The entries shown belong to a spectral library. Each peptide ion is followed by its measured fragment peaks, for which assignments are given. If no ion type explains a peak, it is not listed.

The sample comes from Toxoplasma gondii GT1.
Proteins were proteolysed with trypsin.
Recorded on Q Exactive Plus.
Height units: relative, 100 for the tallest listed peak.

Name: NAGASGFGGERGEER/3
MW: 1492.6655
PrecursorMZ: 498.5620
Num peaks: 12
120.081 8 imm F
129.066 8 int AG
158.093 60 a2
175.119 27 y1
186.087 36 b2
304.162 35 y2
547.259 20 y10^2
590.773 51 y11^2
626.283 21 y12^2
654.800 100 y13^2
690.313 9 y14^2
872.373 6 y8-NH3
Confidence: 99%

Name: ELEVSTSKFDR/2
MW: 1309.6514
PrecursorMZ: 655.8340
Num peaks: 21
102.055 36 a1
120.081 7 imm F
175.119 49 y1
215.139 77 a2
225.124 35 b2-H2O
243.133 33 b2
354.166 25 b3-H2O
372.176 25 b3
420.714 14 y7^2
437.213 15 y3
470.248 21 y8^2
525.763 17 y9-H2O^2
534.769 15 y9^2
565.306 5 y4
646.828 36 p-H2O^2
652.341 17 y5
753.382 27 y6
822.402 5 y7-H2O
840.420 100 y7
939.492 44 y8
1068.533 30 y9
Confidence: 99%